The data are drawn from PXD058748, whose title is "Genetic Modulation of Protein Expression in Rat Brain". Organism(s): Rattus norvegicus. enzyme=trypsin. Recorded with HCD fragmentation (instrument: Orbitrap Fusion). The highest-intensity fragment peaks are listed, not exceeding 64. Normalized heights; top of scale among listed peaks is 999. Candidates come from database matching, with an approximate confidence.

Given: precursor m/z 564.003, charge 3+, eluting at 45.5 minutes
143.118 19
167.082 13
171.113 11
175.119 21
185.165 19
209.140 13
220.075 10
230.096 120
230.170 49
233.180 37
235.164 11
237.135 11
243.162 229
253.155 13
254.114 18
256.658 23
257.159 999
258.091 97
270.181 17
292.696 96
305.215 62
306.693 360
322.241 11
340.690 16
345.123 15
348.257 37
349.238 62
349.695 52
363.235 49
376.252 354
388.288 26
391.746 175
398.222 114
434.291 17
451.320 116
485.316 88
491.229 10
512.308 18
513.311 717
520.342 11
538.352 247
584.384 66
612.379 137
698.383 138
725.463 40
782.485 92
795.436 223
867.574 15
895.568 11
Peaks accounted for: 143.12 IG-CO internal; 171.11 IG internal; 209.14 HV-CO internal; 230.10 PC[Carbamidomethyl]-CO internal; 237.14 HV internal; 257.16 b2²⁺; 258.09 PC[Carbamidomethyl] internal; 270.18 VIG internal; 305.22 tag ion; 306.69 b3²⁺; 340.69 y3-H2O²⁺; 345.12 PC[Carbamidomethyl]S internal; 348.26 a1; 349.70 y3²⁺; 363.24 b4²⁺; 376.25 b1; 391.75 b5²⁺; 398.22 y4²⁺; 434.29 y1-NH3; 451.32 y1; 485.32 a2; 513.31 b2; 520.34 y2-H2O; 538.35 y2; 584.38 a3; 612.38 b3; 698.38 y3; 725.46 b4; 782.49 b5; 795.44 y4; 867.57 a6; 895.57 b6
Leading candidate: [TMTpro]-AHVIGIPC[Carbamidomethyl]SK[TMTpro] (confident, 99%)
Theoretical neutral mass: 1688.9893 Da; Bonds covered: 9 of 9